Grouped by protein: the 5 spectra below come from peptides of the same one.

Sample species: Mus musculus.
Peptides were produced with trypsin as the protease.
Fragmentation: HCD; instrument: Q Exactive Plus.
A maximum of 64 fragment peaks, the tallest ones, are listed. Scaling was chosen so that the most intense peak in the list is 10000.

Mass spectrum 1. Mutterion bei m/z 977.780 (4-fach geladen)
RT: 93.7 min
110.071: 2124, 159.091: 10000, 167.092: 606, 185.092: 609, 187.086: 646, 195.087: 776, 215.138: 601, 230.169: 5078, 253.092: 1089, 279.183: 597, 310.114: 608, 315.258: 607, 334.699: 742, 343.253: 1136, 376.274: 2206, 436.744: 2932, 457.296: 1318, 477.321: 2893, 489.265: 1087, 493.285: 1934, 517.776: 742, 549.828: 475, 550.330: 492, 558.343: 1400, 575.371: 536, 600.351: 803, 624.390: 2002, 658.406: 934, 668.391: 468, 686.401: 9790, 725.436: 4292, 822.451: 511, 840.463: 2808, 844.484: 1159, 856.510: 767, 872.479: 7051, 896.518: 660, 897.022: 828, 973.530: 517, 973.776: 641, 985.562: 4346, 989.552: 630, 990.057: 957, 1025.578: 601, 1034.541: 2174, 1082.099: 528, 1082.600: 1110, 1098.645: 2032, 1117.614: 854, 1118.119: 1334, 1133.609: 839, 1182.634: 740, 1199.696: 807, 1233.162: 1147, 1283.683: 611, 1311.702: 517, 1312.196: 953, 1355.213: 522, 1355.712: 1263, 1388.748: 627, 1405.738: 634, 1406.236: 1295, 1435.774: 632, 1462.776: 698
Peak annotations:
* 376.274 = y1
* 477.321 = y2
* 624.390 = y3
* 725.436 = y4
* 840.463 = y5
* 489.265 = y6++
* 1034.541 = y7
* 517.776 = y7++
* 1133.609 = y8
* 896.518 = y12++
* 989.552 = y13++
* 1082.099 = y15++
* 1117.614 = y16++
* 1311.702 = y20++
* 1355.213 = y21++
* 1405.738 = y22++
* 343.253 = b1
* 457.296 = b2
* 558.343 = b3
* 686.401 = b4
* 872.479 = b5
* 985.562 = b6
* 1098.645 = b7
* 1199.696 = b8
* 822.451 = y5-H2O
* 668.391 = b4-H2O
* 315.258 = a1
* 658.406 = a4
* 844.484 = a5
* 973.530 = precursor-NH3++++
* 167.092 = internal GH-CO
* 195.087 = internal GH
* 215.138 = internal LT
* 253.092 = internal HD
* 310.114 = internal GHD
* 110.071 = immonium H
* 159.091 = immonium W
* 230.169 = tag ion
* 897.022 = y12++ 13C
* 973.776 = precursor-NH3++++ 13C
* 990.057 = y13++ 13C
* 1082.600 = y15++ 13C
* 1118.119 = y16++ 13C
* 1312.196 = y20++ 13C
* 1355.712 = y21++ 13C
* 1406.236 = y22++ 13C
Candidate sequences: {"(tmt)-INTQWLLTSGTTEANAWK(tmt)STLVGHDTFTK(tmt)": "confident"}

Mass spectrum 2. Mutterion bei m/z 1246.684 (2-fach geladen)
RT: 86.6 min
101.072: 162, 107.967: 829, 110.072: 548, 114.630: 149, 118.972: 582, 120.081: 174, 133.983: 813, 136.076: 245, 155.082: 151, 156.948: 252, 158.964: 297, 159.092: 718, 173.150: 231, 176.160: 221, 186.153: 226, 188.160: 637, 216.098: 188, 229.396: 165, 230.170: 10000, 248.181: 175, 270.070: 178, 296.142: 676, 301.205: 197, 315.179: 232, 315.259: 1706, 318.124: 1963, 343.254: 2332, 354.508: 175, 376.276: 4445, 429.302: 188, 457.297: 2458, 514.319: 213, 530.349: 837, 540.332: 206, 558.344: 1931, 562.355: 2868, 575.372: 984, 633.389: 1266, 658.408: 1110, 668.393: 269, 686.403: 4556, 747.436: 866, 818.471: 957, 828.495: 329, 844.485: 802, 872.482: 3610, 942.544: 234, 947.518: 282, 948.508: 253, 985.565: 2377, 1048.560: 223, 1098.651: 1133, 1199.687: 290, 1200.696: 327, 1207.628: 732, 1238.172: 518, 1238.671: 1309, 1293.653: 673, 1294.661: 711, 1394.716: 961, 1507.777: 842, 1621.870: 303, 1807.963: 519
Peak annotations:
* 376.276 = y1
* 562.355 = y2
* 633.389 = y3
* 747.436 = y4
* 818.471 = y5
* 947.518 = y6
* 1048.560 = y7
* 1293.653 = y10
* 1394.716 = y11
* 343.254 = b1
* 457.297 = b2
* 558.344 = b3
* 686.403 = b4
* 872.482 = b5
* 985.565 = b6
* 1098.651 = b7
* 1199.687 = b8
* 540.332 = b3-H2O
* 668.393 = b4-H2O
* 315.259 = a1
* 429.302 = a2
* 530.349 = a3
* 658.408 = a4
* 844.485 = a5
* 1238.172 = precursor-NH3++
* 216.098 = internal NT
* 101.072 = immonium Q
* 159.092 = immonium W
* 230.170 = tag ion
* 1200.696 = b8 13C
* 1238.671 = precursor-NH3++ 13C
* 1294.661 = y10 13C
Candidate sequences: {"(tmt)-INTQWLLTSGTTEANAWK(tmt)": "probable"}

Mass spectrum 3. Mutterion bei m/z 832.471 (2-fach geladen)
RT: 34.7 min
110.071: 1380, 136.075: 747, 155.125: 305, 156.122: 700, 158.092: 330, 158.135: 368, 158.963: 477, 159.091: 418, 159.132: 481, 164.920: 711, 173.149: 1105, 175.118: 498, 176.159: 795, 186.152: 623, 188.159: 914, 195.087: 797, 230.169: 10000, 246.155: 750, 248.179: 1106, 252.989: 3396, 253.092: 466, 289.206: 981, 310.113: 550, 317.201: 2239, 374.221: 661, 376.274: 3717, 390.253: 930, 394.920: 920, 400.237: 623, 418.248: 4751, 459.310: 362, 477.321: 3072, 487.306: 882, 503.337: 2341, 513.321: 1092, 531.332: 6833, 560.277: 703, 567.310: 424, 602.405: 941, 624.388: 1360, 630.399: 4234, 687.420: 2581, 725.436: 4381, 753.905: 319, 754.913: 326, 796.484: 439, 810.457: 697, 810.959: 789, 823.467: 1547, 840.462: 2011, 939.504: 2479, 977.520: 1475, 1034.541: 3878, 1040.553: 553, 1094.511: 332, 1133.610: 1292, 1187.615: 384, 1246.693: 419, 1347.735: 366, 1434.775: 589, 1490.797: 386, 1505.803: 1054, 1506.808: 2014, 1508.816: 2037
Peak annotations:
* 376.274 = y1
* 477.321 = y2
* 624.388 = y3
* 725.436 = y4
* 840.462 = y5
* 977.520 = y6
* 1034.541 = y7
* 1133.610 = y8
* 567.310 = y8++
* 1246.693 = y9
* 1347.735 = y10
* 317.201 = b1
* 418.248 = b2
* 531.332 = b3
* 630.399 = b4
* 687.420 = b5
* 939.504 = b7
* 1040.553 = b8
* 1187.615 = b9
* 459.310 = y2-H2O
* 400.237 = b2-H2O
* 513.321 = b3-H2O
* 289.206 = a1
* 390.253 = a2
* 503.337 = a3
* 602.405 = a4
* 823.467 = precursor-H2O++
* 195.087 = internal GH
* 253.092 = internal HD
* 310.113 = internal GHD
* 110.071 = immonium H
* 230.169 = tag ion
Candidate sequences: {"(tmt)-STLVGHDTFTK(tmt)": "confident"}

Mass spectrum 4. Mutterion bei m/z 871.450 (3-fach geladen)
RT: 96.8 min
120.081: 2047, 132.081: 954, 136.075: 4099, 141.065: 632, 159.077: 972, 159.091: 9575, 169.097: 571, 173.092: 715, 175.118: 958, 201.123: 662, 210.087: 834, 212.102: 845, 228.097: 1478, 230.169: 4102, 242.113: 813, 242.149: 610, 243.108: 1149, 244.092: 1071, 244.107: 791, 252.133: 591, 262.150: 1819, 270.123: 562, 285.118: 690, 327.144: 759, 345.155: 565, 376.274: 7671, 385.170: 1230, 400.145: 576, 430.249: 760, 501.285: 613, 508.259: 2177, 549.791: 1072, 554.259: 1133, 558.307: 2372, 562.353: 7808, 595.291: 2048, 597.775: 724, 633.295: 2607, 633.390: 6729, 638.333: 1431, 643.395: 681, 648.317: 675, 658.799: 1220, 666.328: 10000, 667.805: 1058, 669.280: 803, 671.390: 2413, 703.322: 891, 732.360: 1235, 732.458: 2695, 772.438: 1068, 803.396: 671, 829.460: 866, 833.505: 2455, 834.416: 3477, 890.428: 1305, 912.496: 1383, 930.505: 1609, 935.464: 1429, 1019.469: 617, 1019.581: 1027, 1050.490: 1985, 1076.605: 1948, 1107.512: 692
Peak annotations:
* 376.274 = y1
* 562.353 = y2
* 633.390 = y3
* 732.458 = y4
* 833.505 = y5
* 1019.581 = y6
* 1076.605 = y7
* 508.259 = b2
* 595.291 = b3
* 666.328 = b4
* 834.416 = b6
* 935.464 = b7
* 1050.490 = b8
* 1107.512 = b9
* 501.285 = y6-H2O++
* 648.317 = b4-H2O
* 638.333 = a4
* 141.065 = internal SA-H2O
* 159.077 = internal SA
* 169.097 = internal AP
* 173.092 = internal AT
* 201.123 = internal TV
* 242.149 = internal ALG
* 244.107 = internal GW
* 327.144 = internal GWT-H2O
* 345.155 = internal GWT
* 385.170 = internal PATD
* 136.075 = immonium Y
* 159.091 = immonium W
* 230.169 = tag ion
Candidate sequences: {"(tmt)-YDSAPATDGSGTALGWTVAWK(tmt)": "confident"}

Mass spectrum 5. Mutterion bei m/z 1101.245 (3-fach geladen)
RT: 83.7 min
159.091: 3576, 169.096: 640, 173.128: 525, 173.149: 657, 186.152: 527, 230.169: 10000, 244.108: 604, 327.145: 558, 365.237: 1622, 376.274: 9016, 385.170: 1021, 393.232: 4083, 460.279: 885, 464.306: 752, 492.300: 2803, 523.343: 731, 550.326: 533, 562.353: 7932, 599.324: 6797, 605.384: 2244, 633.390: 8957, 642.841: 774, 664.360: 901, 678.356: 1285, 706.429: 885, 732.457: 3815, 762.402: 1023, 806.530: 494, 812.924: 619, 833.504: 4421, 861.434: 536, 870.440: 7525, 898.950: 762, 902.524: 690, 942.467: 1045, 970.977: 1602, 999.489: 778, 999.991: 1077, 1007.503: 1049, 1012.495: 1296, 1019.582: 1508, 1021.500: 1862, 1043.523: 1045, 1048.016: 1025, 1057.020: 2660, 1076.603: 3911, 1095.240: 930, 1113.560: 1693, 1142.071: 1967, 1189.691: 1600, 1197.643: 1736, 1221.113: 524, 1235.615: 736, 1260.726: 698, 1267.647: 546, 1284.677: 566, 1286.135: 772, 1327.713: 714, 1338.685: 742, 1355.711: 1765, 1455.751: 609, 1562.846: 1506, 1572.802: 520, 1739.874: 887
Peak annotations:
* 376.274 = y1
* 562.353 = y2
* 633.390 = y3
* 732.457 = y4
* 833.504 = y5
* 1019.582 = y6
* 1076.603 = y7
* 1189.691 = y8
* 1260.726 = y9
* 1562.846 = y13
* 393.232 = b1
* 492.300 = b2
* 605.384 = b3
* 706.429 = b4
* 460.279 = b6++
* 1197.643 = b8
* 599.324 = b8++
* 1284.677 = b9
* 642.841 = b9++
* 1355.711 = b10
* 678.356 = b10++
* 762.402 = b12++
* 812.924 = b13++
* 1739.874 = b14
* 870.440 = b14++
* 898.950 = b15++
* 942.467 = b16++
* 970.977 = b17++
* 1021.500 = b18++
* 1057.020 = b19++
* 1113.560 = b20++
* 1142.071 = b21++
* 902.524 = b6-NH3
* 1267.647 = b9-NH3
* 1338.685 = b10-NH3
* 861.434 = b14-H2O++
* 1012.495 = b18-H2O++
* 1048.016 = b19-H2O++
* 365.237 = a1
* 464.306 = a2
* 1327.713 = a10
* 1095.240 = precursor-H2O+++
* 169.096 = internal AP
* 244.108 = internal GW
* 385.170 = internal PATD
* 159.091 = immonium W
* 230.169 = tag ion
Candidate sequences: {"(tmt)-YVLTGRYDSAPATDGSGTALGWTVAWK(tmt)": "confident"}

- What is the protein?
  Streptavidin (P22629, Streptomyces avidinii).

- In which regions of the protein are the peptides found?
  YVLTGRYDSAPATDGSGTALGWTVAWK (78-104), YDSAPATDGSGTALGWTVAWK (84-104), INTQWLLTSGTTEANAWK (128-145), INTQWLLTSGTTEANAWKSTLVGHDTFTK (128-156), STLVGHDTFTK (146-156).

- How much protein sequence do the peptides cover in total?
  covered=56; length=183 residues; coverage=31%